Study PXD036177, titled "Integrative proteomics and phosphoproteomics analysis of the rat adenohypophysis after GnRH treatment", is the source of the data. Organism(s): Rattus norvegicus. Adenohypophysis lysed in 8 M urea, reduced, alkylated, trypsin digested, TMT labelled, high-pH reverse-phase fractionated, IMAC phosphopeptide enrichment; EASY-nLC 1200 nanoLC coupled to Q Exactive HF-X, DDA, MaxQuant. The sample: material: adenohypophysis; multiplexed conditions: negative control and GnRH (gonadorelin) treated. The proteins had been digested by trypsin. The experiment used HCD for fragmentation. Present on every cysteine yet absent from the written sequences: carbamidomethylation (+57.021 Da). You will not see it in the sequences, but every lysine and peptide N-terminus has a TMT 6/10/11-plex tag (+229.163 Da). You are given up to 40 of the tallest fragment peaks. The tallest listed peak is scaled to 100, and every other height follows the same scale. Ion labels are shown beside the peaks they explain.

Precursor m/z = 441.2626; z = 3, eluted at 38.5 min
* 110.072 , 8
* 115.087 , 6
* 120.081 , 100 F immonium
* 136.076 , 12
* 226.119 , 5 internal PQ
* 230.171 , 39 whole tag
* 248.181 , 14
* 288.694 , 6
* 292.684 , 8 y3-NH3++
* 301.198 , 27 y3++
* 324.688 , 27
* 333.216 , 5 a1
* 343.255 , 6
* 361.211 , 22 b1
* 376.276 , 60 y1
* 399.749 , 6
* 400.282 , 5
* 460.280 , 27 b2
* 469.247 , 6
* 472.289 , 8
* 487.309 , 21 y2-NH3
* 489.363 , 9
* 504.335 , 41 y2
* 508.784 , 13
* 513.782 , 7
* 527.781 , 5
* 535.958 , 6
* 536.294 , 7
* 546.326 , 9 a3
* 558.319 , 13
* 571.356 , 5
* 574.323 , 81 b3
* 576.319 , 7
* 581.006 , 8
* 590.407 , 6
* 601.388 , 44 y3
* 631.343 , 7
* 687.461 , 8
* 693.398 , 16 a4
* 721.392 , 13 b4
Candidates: {"MVNFPQK": 0.99}
Modified residues: only the fixed ones | Molecular formula: C55[13C]8H102N12[15N]2O14S | Mass error: +2.3 ppm | Bond coverage: 6 of 6 | Protein's organism: Rattus norvegicus | Neutral mass: 1320.766 Da